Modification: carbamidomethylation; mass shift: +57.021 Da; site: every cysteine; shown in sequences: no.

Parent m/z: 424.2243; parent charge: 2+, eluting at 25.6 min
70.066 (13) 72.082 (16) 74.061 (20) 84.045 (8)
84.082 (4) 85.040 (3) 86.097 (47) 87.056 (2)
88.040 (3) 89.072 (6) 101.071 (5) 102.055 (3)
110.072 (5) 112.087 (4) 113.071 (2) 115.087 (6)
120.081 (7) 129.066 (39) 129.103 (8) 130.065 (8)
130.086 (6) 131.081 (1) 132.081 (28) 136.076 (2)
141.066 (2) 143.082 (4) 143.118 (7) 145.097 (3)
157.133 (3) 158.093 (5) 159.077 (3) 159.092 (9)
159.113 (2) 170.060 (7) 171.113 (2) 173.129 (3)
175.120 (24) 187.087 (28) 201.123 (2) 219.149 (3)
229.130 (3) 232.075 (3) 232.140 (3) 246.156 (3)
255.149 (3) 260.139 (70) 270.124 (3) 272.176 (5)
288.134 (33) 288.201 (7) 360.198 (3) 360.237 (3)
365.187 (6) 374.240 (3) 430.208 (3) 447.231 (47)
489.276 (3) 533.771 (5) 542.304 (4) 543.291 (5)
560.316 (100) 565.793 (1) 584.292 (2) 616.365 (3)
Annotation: 175.120 -> y(1); 246.156 -> y(2); 360.198 -> y(3); 447.231 -> y(4); 560.316 -> y(5); 288.134 -> b(2); 158.093 -> y(1)-NH3; 229.130 -> y(2)-NH3; 430.208 -> y(4)-NH3; 542.304 -> y(5)-H2O; 543.291 -> y(5)-NH3; 365.187 -> y(6)-NH3(2+); 270.124 -> b(2)-H2O; 74.061 -> a(1); 260.139 -> a(2); 173.129 -> int. IS-CO; 201.123 -> int. IS; 86.097 -> imm(L/I); 87.056 -> imm(N); 112.087 -> imm(R-NH3); 159.092 -> imm(W)
Likeliest peptide: TWISNAR
How sure: very strong
Could also be: none in contention
Formula: C37H58N12O11; Theoretical neutral mass: 846.4348 Da; Matched intensity: 59%; Backbone bonds with an ion: 5 of 6; Species: Frankia alni; Order not shown by the fragments: T1-W2

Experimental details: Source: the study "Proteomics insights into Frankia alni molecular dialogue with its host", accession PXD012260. Origin (species): Frankia alni ACN14a. Conditions of this sample: strain: ACN14a. Cleavage enzyme: trypsin. Measured on Q Exactive.